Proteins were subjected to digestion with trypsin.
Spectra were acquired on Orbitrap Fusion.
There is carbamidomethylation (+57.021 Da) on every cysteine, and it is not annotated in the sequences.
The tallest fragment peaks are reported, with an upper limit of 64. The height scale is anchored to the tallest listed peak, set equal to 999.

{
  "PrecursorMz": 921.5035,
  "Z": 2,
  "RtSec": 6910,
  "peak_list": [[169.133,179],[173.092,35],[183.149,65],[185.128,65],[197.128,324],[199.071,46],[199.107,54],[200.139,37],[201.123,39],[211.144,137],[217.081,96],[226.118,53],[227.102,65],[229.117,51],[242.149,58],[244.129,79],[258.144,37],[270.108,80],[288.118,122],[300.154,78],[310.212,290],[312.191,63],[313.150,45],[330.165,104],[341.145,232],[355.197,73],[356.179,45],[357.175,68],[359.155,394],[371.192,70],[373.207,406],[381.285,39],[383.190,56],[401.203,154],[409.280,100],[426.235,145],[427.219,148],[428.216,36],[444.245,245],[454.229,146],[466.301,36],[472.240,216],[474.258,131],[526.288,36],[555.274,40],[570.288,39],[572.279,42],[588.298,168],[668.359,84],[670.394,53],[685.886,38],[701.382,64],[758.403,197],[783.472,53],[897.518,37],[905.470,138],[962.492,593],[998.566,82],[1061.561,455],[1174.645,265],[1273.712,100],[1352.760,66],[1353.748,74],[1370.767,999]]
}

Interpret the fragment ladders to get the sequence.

Precursor (2+) at m/z 921.5035: neutral mass 1840.992 Da.

y series from the C-terminal end, starting value H2O + H+ (19.018):
y ion 373.207: +354.189 = a gap of unknown composition
y ion 474.258: +101.051 = T
y ion 588.298: +114.040 = N
y ion 701.382: +113.084 = L/I
y ion 758.403: +57.021 = G
y ion 905.470: +147.067 = F
y ion 962.492: +57.022 = G
y ion 1061.561: +99.069 = V
y ion 1174.645: +113.084 = L/I
y ion 1273.712: +99.067 = V
y ion 1370.767: +97.055 = P
The last y ion falls 471.23 short of MH+, which corresponds to a gap of unknown composition

Series: b; read from: N-terminus; start: a proton (1.007):
b ion 244.129: +243.122 = a gap (could be D + K, or R + S, in either order)
b ion 359.155: +115.026 = D
b ion 472.240: +113.085 = L/I
b ion 668.359: +196.119 = a gap (could be P + V, in either order)

That gives {243.122}DLPVLVGFGLNT{354.189}; these steps do not settle the rest. L is written for L/I.

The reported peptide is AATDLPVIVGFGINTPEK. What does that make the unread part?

The gap of 243.122 is AAT, calculated 243.122.
The gap of 354.189 is PEK, calculated 354.190.
Whole peptide: calculated 1840.993 Da, measured 1840.992.

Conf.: almost certain
Fragment ions: 169.13 PV-CO internal; 173.09 AT internal; 183.15 LP-CO internal; 197.13 PV internal; 199.07 TD-H2O internal; 199.11 TP internal; 201.12 DL-CO internal; 211.14 LP internal; 217.08 TD internal; 226.12 b3-H2O; 227.10 PE internal; 229.12 DL internal; 244.13 b3; 258.14 y2-H2O; 270.11 ATD-H2O internal; 288.12 ATD internal; 310.21 LPV internal; 313.15 NTP internal; 330.17 TDL internal; 341.15 b4-H2O; 355.20 y3-H2O; 356.18 y3-NH3; 359.16 b4; 373.21 y3; 401.20 ATDL internal; 409.28 PVIV internal; 426.24 INTP internal; 427.22 TDLP internal; 444.25 a5; 454.23 b5-H2O; 466.30 PVIVG internal; 472.24 b5; 474.26 y4; 570.29 y5-H2O; 588.30 y5; 668.36 b7; 685.89 y13++; 701.38 y6; 758.40 y7; 905.47 y8; 962.49 y9; 1061.56 y10; 1174.65 y11; 1273.71 y12; 1352.76 y13-H2O; 1353.75 y13-NH3; 1370.77 y13